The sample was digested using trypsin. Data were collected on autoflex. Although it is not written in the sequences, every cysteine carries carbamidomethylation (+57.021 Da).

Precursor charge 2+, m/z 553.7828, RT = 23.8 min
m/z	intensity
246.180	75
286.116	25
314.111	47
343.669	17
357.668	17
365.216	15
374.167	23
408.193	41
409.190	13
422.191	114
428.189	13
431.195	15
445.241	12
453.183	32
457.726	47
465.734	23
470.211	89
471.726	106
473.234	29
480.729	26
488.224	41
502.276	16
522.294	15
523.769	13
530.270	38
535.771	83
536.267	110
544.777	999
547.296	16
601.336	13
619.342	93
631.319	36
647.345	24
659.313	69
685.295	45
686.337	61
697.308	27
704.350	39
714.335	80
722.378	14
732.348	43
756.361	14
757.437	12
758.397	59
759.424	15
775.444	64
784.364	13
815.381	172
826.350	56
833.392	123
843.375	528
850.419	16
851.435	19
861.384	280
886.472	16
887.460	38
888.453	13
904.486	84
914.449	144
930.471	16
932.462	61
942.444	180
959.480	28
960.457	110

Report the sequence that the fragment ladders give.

The precursor is at m/z 553.7828, its charge is 2+, and its neutral mass is 1105.551 Da.

y-ion ladder, read starting at the C-terminus, from H2O plus a proton (19.018):
y2 246.180: +227.162 = a gap that could be K + V
y4 522.294: +276.114 = a gap that could be E + F
y5 619.342: +97.048 = P
y6 775.444: +156.102 = R
y7 904.486: +129.042 = E
Interval from the last y ion to the full peptide (MH+): 202.07 = a gap that could be A + M, or D + S

b series (read from the N-terminus; start 1.007, a proton):
b 488.224: +487.217 = unidentified residues
b 732.348: +244.124 = a gap that could be F + P, or L/I + M
b 861.384: +129.036 = E
b 960.457: +99.073 = V
Remaining mass between the last b ion and MH+ - H2O: 128.09 = K

From b 732.348, y 522.294 and the neutral mass: 147.08 = F

What the steps support is {202.07}ERPFEVK; they leave the rest open.

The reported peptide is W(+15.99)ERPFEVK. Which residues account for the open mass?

202.07: W(+15.99), 202.074 by calculation
Total: 1105.556 Da calculated, 1105.551 Da from the precursor.

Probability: 90%
Peak annotations: {"246.180": "y2", "522.294": "y4", "619.342": "y5", "775.444": "y6", "904.486": "y7", "488.224": "b3", "732.348": "b5", "861.384": "b6", "431.195": "b6++", "960.457": "b7", "480.729": "b7++", "601.336": "y5-H2O", "757.437": "y6-H2O", "886.472": "y7-H2O", "887.460": "y7-NH3", "314.111": "b2-H2O", "470.211": "b3-H2O", "714.335": "b5-H2O", "357.668": "b5-H2O++", "843.375": "b6-H2O", "422.191": "b6-H2O++", "942.444": "b7-H2O", "471.726": "b7-H2O++", "704.350": "a5", "833.392": "a6", "932.462": "a7", "544.777": "precursor-H2O++", "374.167": "internal PFE", "473.234": "internal PFEV", "530.270": "internal ERPF"}